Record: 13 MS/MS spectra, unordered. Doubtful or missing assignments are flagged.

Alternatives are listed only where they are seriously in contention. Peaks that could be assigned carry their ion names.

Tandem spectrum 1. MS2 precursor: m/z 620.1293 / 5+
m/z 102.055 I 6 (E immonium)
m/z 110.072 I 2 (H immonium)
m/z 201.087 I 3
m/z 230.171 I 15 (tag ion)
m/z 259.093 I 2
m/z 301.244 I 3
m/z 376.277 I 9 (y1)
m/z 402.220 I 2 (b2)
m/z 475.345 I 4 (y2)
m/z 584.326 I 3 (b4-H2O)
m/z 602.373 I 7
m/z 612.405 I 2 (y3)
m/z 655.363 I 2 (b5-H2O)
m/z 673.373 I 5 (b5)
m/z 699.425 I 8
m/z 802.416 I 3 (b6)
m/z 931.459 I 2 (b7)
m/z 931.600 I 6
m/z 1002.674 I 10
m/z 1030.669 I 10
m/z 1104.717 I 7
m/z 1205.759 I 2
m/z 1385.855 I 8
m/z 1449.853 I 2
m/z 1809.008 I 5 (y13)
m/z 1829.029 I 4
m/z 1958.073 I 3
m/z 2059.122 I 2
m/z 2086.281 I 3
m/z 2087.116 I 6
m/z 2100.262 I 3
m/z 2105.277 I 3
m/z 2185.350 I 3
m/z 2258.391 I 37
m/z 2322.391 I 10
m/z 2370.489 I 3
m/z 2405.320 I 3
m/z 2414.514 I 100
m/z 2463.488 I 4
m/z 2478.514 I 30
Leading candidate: (+229.16)-GDVTAEEAAGASPAK(+229.16)AN(+0.98)GQENGHVK(+229.16) (40%) or (+229.16)-GDVTAEEAAGASPAK(+229.16)ANGQEN(+0.98)GHVK(+229.16) (40%)
Localization is not certain.

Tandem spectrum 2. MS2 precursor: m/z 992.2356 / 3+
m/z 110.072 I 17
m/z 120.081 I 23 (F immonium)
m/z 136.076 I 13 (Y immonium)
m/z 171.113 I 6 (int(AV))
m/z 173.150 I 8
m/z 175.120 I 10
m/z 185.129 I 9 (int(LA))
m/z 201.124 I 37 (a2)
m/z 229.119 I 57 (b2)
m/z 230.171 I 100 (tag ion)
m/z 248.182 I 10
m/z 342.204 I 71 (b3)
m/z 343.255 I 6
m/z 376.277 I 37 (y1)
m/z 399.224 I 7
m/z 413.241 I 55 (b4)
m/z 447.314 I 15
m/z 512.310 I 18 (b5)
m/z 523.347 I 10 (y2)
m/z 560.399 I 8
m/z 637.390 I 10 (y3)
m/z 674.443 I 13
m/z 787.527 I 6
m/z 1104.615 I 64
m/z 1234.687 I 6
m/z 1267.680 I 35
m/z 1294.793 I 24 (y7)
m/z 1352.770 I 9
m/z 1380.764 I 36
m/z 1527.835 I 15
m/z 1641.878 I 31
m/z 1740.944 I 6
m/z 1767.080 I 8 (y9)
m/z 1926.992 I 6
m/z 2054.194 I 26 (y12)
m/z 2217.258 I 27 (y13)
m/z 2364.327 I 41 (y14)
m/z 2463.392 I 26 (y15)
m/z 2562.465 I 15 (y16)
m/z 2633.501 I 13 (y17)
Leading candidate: DLLAVVFYGTEK(+229.16)DK(+229.16)NSVNFK(+229.16) (99%)
Chemical formula: C129[13C]12H223N28[15N]3O38; Monoisotopic mass: 2973.6784 Da; Mass error: +2.2 ppm; Protein match: X-ray repair cross-complementing protein 6 (XRCC6, P12956); Protein positions: 81-100

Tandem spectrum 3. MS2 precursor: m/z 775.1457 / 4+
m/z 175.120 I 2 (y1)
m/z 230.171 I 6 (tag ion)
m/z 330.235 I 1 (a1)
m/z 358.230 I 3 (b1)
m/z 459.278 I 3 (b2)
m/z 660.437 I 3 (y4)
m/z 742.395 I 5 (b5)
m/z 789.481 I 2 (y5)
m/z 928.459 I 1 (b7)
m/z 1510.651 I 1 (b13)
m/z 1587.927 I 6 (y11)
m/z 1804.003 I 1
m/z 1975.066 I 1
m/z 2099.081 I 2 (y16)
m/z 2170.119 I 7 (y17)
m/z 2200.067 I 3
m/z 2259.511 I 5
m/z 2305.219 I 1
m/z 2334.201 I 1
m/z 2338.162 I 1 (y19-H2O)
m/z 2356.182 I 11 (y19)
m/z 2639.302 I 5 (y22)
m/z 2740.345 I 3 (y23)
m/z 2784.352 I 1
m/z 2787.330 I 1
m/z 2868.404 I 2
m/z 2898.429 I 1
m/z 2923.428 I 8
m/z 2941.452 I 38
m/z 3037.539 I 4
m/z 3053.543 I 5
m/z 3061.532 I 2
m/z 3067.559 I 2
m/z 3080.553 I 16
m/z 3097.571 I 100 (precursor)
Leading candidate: (+229.16)-QTPADGEASGESEPAK(+229.16)GSEEAK(+229.16)GR + a sodium ion in place of a proton (+21.982 Da) (site open) (40%)

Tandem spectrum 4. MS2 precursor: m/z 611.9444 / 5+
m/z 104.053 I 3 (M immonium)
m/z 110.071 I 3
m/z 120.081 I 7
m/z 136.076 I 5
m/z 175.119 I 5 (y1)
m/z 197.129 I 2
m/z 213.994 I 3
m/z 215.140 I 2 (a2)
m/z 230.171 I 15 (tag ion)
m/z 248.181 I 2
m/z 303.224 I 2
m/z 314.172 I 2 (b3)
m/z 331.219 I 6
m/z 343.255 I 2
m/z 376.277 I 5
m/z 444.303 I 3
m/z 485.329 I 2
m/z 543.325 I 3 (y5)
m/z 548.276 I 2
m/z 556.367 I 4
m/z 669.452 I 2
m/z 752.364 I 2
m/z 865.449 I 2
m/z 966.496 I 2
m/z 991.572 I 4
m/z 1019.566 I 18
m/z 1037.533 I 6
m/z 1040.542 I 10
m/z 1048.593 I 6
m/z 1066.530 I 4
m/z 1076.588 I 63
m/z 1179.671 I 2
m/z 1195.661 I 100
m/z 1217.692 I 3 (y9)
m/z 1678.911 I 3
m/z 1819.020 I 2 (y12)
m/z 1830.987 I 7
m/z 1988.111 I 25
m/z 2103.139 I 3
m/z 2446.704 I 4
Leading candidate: ELAILLGMLDPAEK(+229.16)DEK(+229.16)GMPVTAR (60%)

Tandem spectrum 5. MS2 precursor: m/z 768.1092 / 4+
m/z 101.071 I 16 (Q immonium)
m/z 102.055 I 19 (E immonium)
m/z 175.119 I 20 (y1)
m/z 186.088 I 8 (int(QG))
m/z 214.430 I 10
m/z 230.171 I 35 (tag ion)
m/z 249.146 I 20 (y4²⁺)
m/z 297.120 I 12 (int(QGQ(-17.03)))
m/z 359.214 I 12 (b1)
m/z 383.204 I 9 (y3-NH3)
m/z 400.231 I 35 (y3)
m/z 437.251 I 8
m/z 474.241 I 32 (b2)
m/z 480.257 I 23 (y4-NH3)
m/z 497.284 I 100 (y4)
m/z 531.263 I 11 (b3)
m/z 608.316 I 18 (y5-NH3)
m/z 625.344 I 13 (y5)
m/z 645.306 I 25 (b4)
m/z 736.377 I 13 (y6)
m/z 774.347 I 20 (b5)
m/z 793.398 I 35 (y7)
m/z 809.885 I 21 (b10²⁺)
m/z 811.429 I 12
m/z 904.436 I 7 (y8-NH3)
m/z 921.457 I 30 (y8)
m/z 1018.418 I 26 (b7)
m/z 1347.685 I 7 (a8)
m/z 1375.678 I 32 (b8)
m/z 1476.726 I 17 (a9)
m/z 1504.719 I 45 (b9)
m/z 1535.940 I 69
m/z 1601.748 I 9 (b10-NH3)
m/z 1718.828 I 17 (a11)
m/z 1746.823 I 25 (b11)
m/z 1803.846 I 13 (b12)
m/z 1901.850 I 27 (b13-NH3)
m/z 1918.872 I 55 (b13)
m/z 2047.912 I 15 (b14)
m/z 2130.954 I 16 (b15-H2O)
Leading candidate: (+229.16)-EDGNEEDK(+229.16)ENQGDETQGQ(-17.03)QPPQR (70%)

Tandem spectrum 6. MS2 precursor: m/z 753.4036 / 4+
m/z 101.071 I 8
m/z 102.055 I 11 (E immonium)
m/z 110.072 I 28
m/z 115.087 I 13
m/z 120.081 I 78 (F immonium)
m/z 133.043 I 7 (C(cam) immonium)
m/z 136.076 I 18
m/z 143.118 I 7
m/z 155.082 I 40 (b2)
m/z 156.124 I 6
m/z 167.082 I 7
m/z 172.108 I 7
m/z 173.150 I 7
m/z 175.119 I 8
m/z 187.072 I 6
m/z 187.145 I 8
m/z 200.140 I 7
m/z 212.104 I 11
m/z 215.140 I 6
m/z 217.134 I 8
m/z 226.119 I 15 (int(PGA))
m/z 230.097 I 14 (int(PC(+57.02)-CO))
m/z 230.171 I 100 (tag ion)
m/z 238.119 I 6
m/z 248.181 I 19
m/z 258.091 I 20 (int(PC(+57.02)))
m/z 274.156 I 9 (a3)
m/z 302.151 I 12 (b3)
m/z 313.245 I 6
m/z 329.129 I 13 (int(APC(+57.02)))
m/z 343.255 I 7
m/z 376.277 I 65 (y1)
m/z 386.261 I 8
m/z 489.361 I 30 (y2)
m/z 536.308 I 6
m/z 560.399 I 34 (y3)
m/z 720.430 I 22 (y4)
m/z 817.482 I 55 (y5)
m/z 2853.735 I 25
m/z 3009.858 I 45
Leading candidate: GPFSEISAFK(+229.16)TC(+57.02)LPGFPGAPC(+57.02)AIK(+229.16) (90%)
Chemical formula: C133[13C]8H218N30[15N]2O36S2; Monoisotopic mass: 3009.5862 Da; Mass error: -0.3 ppm; Protein match: Host cell factor 1 (HCFC1, P51610); Protein positions: 1875-1898

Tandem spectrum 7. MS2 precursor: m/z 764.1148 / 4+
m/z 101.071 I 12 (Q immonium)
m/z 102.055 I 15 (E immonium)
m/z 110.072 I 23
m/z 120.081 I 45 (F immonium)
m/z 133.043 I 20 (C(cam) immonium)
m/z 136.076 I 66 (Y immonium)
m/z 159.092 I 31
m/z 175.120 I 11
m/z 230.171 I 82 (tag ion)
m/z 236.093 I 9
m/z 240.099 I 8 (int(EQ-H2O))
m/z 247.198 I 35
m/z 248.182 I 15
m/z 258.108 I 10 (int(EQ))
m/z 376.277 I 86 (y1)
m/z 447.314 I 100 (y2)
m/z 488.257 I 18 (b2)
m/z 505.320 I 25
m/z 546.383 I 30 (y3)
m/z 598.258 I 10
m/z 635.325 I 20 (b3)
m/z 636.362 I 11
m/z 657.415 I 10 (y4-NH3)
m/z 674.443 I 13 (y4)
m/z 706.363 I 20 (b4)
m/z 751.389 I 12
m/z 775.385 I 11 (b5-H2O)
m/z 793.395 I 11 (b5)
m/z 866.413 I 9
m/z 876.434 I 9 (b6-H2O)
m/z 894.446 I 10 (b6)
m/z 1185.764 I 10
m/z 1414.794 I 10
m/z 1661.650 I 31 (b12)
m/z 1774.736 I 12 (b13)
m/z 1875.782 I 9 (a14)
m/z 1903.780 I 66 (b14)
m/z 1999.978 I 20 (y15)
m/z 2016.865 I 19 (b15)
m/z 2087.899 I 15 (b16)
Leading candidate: (+229.16)-EEFASTC(+57.02)PDDEEIELAYEQVAK(+229.16) + a sodium ion in place of a proton (+21.982 Da) (site open) (90%)
Protein match: Chloride intracellular channel protein 1 (CLIC1, O00299); Protein positions: 217-238

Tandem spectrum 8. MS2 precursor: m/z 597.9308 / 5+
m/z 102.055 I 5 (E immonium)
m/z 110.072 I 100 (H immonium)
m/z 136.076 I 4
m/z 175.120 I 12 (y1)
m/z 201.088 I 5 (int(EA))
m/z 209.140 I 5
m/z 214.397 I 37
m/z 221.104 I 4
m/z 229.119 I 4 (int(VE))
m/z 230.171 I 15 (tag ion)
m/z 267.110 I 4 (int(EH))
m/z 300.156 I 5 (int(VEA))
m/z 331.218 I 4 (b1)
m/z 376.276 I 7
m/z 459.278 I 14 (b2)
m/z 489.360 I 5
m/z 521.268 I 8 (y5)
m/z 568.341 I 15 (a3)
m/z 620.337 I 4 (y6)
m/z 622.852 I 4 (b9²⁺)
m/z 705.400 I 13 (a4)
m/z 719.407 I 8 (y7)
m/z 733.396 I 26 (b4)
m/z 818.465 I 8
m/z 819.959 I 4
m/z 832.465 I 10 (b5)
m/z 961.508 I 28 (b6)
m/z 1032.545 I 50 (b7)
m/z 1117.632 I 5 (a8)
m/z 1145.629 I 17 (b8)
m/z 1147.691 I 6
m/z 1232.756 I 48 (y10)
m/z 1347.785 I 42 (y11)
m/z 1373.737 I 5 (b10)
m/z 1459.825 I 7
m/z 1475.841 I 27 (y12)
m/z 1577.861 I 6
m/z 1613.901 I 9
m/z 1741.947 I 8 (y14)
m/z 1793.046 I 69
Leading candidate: (+229.16)-TQHHVEALVEHQN(+0.98)GK(+229.16)VVVSASTR (99%)
Chemical formula: C123[13C]8H215N37[15N]2O40; Monoisotopic mass: 2984.6198 Da; Mass error: -0.7 ppm; Protein match: Large ribosomal subunit protein uL18m (MRPL18, Q9H0U6); Protein positions: 86-108

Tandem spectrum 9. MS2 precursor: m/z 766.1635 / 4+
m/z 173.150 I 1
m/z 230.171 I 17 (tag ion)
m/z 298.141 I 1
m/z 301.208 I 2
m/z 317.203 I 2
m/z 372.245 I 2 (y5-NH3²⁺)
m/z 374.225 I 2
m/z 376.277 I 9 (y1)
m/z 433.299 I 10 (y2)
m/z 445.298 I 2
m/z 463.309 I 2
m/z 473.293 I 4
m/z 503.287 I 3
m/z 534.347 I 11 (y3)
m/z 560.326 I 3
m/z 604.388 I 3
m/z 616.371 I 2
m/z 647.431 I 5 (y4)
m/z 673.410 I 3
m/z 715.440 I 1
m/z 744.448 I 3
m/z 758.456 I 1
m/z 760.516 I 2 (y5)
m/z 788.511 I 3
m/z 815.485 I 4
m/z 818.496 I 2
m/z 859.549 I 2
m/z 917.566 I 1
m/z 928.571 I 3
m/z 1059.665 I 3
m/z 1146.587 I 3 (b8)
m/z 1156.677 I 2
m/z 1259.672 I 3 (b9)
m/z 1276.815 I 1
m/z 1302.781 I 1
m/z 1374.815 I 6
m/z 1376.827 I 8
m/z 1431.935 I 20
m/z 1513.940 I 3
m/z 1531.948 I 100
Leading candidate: EESNTK(+229.16)IDLPAENSNSETIIITGK(+229.16) (90%)
Chemical formula: C125[13C]8H223N31[15N]2O48; Monoisotopic mass: 3060.6232 Da; Mass error: +0.5 ppm; Protein match: Vigilin (HDLBP, Q00341); Protein positions: 609-632

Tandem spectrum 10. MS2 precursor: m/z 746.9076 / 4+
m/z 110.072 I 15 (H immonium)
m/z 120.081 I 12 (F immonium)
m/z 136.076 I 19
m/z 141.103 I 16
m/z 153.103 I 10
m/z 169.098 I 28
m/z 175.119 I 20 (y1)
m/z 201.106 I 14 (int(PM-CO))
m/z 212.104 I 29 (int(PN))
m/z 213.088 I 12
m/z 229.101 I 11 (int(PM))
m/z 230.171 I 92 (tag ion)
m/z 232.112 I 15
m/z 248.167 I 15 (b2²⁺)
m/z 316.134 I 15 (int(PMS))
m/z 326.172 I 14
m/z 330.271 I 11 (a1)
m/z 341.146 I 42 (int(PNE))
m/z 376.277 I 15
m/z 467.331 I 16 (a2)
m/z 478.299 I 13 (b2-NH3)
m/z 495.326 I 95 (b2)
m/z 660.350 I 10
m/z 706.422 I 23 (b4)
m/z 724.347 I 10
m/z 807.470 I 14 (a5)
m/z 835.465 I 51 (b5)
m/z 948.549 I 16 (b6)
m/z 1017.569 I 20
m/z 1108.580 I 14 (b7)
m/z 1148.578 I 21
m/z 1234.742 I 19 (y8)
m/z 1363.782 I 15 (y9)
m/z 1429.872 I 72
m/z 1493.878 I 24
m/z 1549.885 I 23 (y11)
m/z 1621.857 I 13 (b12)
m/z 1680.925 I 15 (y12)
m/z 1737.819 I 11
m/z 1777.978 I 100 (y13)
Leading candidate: K(+229.16)HPNEIC(+57.02)VPMSVEFEELLK(+229.16)AR (95%) or (+229.16)-KHPNEIC(+57.02)VPMSVEFEELLK(+229.16)AR (5%)
Localization is not certain.
Chemical formula: C127[13C]8H220N32[15N]2O37S2; Monoisotopic mass: 2983.6029 Da; Mass error: -0.5 ppm; Protein match: Splicing factor 3A subunit 3 (SF3A3, Q12874); Protein positions: 97-117

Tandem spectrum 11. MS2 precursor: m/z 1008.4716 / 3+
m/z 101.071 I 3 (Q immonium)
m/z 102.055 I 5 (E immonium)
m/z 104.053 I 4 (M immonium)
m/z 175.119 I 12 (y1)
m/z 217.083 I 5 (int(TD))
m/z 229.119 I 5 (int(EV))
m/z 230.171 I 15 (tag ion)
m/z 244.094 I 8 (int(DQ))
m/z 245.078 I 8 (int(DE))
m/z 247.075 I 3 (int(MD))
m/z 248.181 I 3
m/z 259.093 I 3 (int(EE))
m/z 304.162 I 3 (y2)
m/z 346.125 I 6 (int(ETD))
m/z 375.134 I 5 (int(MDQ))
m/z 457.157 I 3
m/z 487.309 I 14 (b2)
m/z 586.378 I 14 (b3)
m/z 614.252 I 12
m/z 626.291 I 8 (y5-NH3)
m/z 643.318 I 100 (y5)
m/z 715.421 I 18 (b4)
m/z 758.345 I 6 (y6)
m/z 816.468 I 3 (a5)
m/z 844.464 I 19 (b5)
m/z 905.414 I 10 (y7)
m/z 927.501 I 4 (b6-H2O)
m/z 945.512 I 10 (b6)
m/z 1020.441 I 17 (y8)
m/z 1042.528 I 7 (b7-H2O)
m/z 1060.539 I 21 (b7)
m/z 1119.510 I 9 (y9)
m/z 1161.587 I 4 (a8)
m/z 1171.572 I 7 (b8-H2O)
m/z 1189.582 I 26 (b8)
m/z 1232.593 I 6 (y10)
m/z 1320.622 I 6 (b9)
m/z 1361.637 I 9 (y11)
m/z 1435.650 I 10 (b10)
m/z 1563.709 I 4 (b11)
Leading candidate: K(+229.16)EVEETDEMDQVELVDFDPNQER (99%)
Chemical formula: C124[13C]4H200N31[15N]O50S; Monoisotopic mass: 3022.3916 Da; Mass error: +0.4 ppm; Protein match: DnaJ homolog subfamily A member 1 (DNAJA1, P31689); Protein positions: 350-372

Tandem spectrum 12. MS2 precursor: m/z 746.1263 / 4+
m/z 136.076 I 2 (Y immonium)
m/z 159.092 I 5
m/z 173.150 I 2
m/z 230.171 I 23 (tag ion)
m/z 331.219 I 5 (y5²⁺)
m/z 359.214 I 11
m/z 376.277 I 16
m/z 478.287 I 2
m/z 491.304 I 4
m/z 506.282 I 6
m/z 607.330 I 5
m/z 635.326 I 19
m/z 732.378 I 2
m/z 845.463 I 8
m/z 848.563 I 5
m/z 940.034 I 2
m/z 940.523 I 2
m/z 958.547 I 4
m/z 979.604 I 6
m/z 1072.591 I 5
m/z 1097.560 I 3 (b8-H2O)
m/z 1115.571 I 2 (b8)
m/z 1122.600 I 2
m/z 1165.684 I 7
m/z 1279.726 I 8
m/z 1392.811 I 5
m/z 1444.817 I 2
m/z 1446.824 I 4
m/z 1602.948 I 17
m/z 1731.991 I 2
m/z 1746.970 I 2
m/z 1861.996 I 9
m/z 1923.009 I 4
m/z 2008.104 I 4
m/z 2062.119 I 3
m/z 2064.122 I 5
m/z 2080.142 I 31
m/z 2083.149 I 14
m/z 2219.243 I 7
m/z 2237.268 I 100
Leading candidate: (+229.16)-FAHTNVESLVNEYDDNGEGIILFR (60%)

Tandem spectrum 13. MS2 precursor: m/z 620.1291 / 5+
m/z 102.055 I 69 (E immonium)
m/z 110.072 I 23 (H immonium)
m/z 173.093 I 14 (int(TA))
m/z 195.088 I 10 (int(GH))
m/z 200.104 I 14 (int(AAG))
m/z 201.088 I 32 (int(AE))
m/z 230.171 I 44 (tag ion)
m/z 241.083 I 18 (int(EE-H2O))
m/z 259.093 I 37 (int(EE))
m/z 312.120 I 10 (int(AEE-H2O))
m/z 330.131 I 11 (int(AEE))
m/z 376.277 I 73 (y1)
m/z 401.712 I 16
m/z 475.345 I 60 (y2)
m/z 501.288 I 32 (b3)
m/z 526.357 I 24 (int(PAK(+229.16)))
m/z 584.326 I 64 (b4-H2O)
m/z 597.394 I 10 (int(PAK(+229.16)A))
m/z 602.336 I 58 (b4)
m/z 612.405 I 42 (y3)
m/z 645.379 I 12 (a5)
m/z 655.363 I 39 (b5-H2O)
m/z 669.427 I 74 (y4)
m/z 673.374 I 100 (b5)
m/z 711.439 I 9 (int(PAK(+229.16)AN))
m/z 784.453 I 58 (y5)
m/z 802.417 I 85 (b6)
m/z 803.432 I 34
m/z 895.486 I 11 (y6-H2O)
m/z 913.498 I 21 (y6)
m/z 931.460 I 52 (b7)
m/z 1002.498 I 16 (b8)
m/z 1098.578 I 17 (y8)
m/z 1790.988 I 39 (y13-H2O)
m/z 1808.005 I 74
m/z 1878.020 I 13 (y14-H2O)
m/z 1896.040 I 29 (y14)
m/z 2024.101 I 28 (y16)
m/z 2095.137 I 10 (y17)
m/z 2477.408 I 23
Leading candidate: (+229.16)-GDVTAEEAAGASPAK(+229.16)ANGQEN(+0.98)GHVK(+229.16) (99%)
Chemical formula: C122[13C]12H217N34[15N]3O46; Monoisotopic mass: 3095.6092 Da; Mass error: -0.0 ppm; Protein match: MARCKS-related protein (MARCKSL1, P49006); Protein positions: 11-35

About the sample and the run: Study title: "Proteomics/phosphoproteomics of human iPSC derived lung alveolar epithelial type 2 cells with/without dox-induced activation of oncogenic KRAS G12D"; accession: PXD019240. The sample was obtained from Homo sapiens. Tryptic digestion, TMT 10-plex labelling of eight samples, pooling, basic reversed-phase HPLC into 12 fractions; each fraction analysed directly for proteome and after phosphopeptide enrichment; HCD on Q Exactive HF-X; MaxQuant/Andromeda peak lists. Proteins were proteolysed with trypsin. The experiment used Q Exactive HF-X as its mass spectrometer. The software merged each recognised isotope cluster into one peak at charge 1.